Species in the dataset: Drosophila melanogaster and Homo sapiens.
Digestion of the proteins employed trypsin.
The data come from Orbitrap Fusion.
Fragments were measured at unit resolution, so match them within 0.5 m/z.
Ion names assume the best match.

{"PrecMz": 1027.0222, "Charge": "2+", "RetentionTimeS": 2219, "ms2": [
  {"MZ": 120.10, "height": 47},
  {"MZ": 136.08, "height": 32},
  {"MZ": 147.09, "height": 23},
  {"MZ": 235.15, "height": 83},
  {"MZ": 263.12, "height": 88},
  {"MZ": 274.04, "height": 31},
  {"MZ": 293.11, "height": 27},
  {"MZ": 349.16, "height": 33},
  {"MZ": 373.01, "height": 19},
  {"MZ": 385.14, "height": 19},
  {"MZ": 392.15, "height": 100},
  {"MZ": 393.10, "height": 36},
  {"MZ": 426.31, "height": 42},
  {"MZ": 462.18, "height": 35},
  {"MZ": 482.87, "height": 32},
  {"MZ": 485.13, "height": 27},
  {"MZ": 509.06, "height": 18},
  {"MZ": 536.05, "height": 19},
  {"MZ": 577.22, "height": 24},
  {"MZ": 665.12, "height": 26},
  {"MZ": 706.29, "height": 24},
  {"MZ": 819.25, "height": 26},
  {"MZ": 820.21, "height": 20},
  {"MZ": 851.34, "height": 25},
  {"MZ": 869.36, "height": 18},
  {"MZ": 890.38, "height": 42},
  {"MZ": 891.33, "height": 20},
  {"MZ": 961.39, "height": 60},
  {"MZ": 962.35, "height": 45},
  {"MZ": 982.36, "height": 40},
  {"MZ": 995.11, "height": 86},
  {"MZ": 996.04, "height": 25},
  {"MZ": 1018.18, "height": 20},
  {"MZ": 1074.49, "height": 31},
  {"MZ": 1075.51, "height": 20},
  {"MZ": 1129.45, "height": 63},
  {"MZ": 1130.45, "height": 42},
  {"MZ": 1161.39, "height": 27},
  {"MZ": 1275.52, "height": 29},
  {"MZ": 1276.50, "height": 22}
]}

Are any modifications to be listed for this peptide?
Yes; carbamidomethylation on C5.

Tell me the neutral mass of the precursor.
With 1.00728 as the proton mass, (m/z − 1.00728) × 2 = 2052.030 Da.

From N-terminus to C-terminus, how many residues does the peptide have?
Residues: 18.

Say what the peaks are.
{"y1 +K": 147.09, "y3 +AM": 349.16, "y4 +I": 462.18, "y5 +D": 577.22, "y6 +E": 706.29, "y7 +L": 819.25, "y8 +A": 890.38, "y9 +A": 961.39, "y10 +L": 1074.49, "y11 +S": 1161.39, "y12 +N": 1275.52, "b2 +VY": 263.12, "b3 +E": 392.15, "b5 +IC[+57.0215]": 665.12, "a2": 235.15, "parent-H2O++": 1018.18, "imm Y": 136.08, "b3 M+1": 393.10, "y8 M+1": 891.33, "y9 M+1": 962.35, "y12 M+1": 1276.50}

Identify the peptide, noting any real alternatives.
1. VYEIC[+57.0215]LNSLAALEDIAMK, 0.99

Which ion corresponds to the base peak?
For m/z 392.15, the assignment is b3: the first 3 residues (VYE), charge 1+.

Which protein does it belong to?
Uncharacterized protein, isoform C (Dmel\CG30122, E1JGL8, Drosophila melanogaster), residues 766 to 783; the same sequence is also encoded elsewhere (other genes: 4).